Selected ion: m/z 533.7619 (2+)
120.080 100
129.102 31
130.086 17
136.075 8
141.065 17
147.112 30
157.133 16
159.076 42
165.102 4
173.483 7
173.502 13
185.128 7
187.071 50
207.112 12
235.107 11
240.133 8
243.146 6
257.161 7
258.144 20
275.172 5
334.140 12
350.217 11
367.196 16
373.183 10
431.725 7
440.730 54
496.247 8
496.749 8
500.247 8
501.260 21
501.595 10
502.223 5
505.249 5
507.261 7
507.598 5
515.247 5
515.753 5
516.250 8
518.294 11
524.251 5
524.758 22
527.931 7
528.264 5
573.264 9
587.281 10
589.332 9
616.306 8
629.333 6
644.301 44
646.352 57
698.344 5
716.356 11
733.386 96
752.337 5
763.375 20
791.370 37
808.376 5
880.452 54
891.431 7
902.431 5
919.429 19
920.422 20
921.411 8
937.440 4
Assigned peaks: y1 +K (147.112); y4 +NKE (518.294); y5 +A (589.332); y6 +G (646.352); y7 +S (733.386); y7(2+) (367.196); y8 +F (880.452); y8(2+) (440.730); y9(2+) +E (505.249); b2 +GE (187.071); b3 +F (334.140); b8 (791.370); y1-H2O (129.102); y1-NH3 (130.086); y2-H2O (258.144); y7-NH3 (716.356); y8-H2O(2+) (431.725); y9-H2O(2+) (496.247); a2 (159.076); a8 (763.375); precursor-H2O(2+) (524.758); FS-CO internal (207.112); FS internal (235.107); NK internal (243.146); imm F (120.080); y9-H2O(2+) M+1 (496.749)
Candidates, best first:
#1 GEFSGANKEK 99%
Chemical formula: C45H71N13O17
Mass error: +0.1 ppm
Intensity explained: 67%
Bonds covered: 8 of 9
Source protein: Thioredoxin (Txn, P10639)
Protein positions: 87-96
Taxon: Mus musculus
Order not shown by the fragments: N7-K8

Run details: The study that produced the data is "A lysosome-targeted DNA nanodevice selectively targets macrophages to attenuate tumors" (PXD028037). Organism(s): Mus musculus. Proteins were digested with trypsin. Acquisition details: instrument Orbitrap Fusion Lumos, fragmentation HCD.